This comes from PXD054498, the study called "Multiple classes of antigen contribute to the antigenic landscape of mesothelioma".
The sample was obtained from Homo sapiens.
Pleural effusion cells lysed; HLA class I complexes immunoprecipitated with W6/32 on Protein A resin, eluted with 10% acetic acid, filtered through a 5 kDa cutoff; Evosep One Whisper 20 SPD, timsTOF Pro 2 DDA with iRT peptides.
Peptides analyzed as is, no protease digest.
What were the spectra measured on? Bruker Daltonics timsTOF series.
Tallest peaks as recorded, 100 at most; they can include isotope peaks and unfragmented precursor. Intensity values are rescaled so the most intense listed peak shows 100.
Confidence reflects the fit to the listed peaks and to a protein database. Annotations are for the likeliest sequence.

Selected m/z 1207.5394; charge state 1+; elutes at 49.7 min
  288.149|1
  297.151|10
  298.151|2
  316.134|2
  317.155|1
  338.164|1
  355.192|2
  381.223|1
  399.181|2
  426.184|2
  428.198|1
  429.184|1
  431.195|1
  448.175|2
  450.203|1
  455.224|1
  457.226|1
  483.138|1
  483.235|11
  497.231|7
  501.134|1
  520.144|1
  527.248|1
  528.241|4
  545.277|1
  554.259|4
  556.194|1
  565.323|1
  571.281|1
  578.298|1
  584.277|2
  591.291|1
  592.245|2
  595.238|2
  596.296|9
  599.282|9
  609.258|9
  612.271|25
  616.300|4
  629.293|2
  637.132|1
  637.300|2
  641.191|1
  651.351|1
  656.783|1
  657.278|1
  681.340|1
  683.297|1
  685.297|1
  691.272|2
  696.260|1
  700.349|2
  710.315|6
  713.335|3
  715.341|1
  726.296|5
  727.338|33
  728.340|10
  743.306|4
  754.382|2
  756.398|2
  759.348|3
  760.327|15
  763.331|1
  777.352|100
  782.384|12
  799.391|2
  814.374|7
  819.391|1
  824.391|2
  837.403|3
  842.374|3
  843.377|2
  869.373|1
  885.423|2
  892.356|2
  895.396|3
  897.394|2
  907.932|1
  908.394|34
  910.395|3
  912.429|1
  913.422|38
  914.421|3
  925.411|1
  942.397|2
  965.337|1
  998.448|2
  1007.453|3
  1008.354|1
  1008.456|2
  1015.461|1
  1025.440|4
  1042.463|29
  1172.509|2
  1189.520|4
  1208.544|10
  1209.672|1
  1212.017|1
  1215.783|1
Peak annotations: 777.35 = y6, 913.42 = b8, 908.39 = y7, 727.34 = b7, 1042.46 = b9, 612.27 = int. PAQWE, 760.33 = y6-NH3, 483.24 = int. PAQW, 297.15 = int. PAQ, 728.34 = b7 M+1, 609.26 = y4, 599.28 = b6, 710.32 = b7-NH3, 1025.44 = b9-NH3, 1189.52 = precursor-H2O, 528.24 = b5, 895.40 = b8-H2O, 1007.45 = y8, 759.35 = y6-H2O, 914.42 = b8 M+1, 1008.46 = y8 M+1, 885.42 = a8, 298.15 = int. PAQ M+1, 571.28 = a6, 431.20 = b4, 428.20 = int. MPAQ
Best match: AEVMPAQWEF (firm, 99%)
Formula: C56H78N12O16S
Theoretical neutral mass: 1206.5379 Da
Error: -4.8 ppm
Backbone bonds with an ion: 8 of 9
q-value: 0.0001